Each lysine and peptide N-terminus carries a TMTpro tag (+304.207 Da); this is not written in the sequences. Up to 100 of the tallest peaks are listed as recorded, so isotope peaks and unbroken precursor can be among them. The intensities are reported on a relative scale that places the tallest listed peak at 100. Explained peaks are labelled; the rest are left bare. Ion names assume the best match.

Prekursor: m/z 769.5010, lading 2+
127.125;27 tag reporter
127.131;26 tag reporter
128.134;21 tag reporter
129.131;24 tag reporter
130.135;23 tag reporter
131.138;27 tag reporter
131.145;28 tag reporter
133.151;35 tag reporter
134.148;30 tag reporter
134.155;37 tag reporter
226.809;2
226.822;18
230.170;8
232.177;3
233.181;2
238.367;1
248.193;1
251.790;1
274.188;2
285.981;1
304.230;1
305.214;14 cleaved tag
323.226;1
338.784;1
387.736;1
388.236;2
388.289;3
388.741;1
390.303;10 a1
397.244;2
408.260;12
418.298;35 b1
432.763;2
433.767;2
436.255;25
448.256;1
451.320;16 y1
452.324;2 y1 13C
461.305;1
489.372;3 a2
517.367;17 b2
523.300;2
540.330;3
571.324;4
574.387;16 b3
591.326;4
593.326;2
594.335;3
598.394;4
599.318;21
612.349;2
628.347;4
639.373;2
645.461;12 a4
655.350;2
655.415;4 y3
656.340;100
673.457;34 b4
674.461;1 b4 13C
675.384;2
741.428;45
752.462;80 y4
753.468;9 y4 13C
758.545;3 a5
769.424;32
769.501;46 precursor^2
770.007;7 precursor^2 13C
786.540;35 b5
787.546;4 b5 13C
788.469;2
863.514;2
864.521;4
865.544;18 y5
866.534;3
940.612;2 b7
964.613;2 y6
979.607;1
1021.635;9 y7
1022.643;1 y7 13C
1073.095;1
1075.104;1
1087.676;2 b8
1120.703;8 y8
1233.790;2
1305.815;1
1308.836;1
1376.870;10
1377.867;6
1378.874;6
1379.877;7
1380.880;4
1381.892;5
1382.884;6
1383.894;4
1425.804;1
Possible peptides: {"LVGVLPGFK": "99%"}
Formula: C62[13C]14H126N12[15N]4O16 | Theoretical neutral mass: 1536.9889 Da | Share of listed intensity explained: 63% | Bonds covered: 8 of 8

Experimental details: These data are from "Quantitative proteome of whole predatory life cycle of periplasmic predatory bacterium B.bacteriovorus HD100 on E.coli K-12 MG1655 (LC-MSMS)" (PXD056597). The specimen is from Bdellovibrio bacteriovorus HD100. Recorded for this sample: strain: HD100 and K-12 MG1655; material: cell pellet; genotype: wild type; medium: Ca/HEPES buffer. Peptides were generated by digestion with trypsin. The spectra were recorded on Orbitrap Fusion Lumos.